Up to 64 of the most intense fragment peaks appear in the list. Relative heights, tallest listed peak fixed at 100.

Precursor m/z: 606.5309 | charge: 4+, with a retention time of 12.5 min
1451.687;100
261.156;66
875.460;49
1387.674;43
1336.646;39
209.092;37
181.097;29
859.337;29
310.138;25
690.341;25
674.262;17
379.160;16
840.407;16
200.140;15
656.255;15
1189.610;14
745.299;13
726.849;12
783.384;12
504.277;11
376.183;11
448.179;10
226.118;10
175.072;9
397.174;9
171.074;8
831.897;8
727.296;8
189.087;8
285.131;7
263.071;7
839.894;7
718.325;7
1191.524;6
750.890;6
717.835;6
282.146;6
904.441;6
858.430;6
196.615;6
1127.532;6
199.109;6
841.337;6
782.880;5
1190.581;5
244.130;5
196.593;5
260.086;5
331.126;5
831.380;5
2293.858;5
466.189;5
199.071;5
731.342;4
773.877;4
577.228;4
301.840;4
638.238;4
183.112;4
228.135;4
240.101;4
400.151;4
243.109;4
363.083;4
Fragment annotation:
  261.156 y2 +NK
  376.183 y3 +D
  504.277 y4 +K
  690.341 y6 +GE
  875.460 y8 +GK
  1189.610 y11 +SNI
  1336.646 y12 +M(ox)
  1451.687 y13 +D
  782.880 y14++ +I
  839.894 y15++ +N
  674.262 b7
  745.299 b8 +A
  859.337 b9 +N
  244.130 y2-NH3
  858.430 y8-NH3
  1387.674 y13-CH4SO
  717.835 y13-NH3++
  750.890 y14-CH4SO++
  773.877 y14-H2O++
  831.380 y15-NH3++
  209.092 b2-H2O
  310.138 b3-H2O
  397.174 b4-H2O
  656.255 b7-H2O
  727.296 b8-H2O
  841.337 b9-H2O
  199.109 a2
  171.074 TS-H2O internal
  175.072 SS internal
  189.087 TS internal
  200.140 NI-CO internal
  228.135 NI internal
  243.109 GAN internal
  260.086 SDG internal
  263.071 DM(ox) internal
  331.126 SDGA internal
ID: EPTSSDGANIDM(ox)SNIGKGEKDNK
How sure: almost certain
Calculated mass: 2422.0918 Da; Precursor error: +1.1 ppm; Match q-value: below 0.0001; From protein: Uncharacterized protein (SMACR_07838, A0A8S8ZTI9); Position in protein: 125-147; Precursor neutral mass: 2422.094 Da

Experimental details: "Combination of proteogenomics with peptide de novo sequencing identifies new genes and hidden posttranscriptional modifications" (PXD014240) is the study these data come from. Source species: Sordaria macrospora. Peptides were generated by digestion with trypsin.